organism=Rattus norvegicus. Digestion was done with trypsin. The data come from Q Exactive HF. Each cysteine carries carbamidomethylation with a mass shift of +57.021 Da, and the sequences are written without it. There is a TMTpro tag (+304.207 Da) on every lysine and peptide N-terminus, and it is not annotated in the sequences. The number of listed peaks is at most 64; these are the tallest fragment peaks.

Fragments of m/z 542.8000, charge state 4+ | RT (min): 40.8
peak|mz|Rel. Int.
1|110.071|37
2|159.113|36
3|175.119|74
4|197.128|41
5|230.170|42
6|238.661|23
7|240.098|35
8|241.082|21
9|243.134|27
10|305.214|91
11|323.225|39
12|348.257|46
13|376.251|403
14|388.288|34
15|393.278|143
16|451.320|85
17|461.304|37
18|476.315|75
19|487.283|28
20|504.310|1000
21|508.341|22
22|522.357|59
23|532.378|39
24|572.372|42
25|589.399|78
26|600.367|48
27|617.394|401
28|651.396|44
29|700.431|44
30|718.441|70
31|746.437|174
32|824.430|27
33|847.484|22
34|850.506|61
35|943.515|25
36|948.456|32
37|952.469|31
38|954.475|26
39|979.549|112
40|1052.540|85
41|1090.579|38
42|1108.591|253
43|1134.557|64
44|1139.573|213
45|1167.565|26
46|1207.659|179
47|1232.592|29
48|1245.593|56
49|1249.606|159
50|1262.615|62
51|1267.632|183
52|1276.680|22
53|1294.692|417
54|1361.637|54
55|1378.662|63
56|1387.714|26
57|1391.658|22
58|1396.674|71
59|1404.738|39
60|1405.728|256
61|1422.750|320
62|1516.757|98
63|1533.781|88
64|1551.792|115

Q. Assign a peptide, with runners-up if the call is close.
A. AQLEQSVEENKER [confident]

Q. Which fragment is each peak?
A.
| m/z | ion |
|---|---|
| 175.12 | y1 |
| 243.13 | internal-LE |
| 305.21 | tag ion |
| 348.26 | a1 |
| 376.25 | b1 |
| 476.32 | a2 |
| 487.28 | b2-NH3 |
| 504.31 | b2 |
| 589.40 | a3 |
| 600.37 | b3-NH3 |
| 617.39 | b3 |
| 718.44 | a4 |
| 746.44 | b4 |
| 824.43 | y11-NH3++ |
| 850.51 | y4 |
| 943.52 | b6-H2O |
| 979.55 | y5 |
| 1090.58 | y6-H2O |
| 1108.59 | y6 |
| 1207.66 | y7 |
| 1276.68 | y8-H2O |
| 1294.69 | y8 |
| 1404.74 | y9-H2O |
| 1405.73 | y9-NH3 |
| 1422.75 | y9 |
| 1533.78 | y10-H2O |
| 1551.79 | y10 |

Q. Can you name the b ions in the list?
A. b1, b2, b3 and b4.

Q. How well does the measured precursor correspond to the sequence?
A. The m/z calculates to 542.8005, so the error is -1.0 ppm.

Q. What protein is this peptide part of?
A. Neurabin-2 (Ppp1r9b, O35274), residues 707 to 719.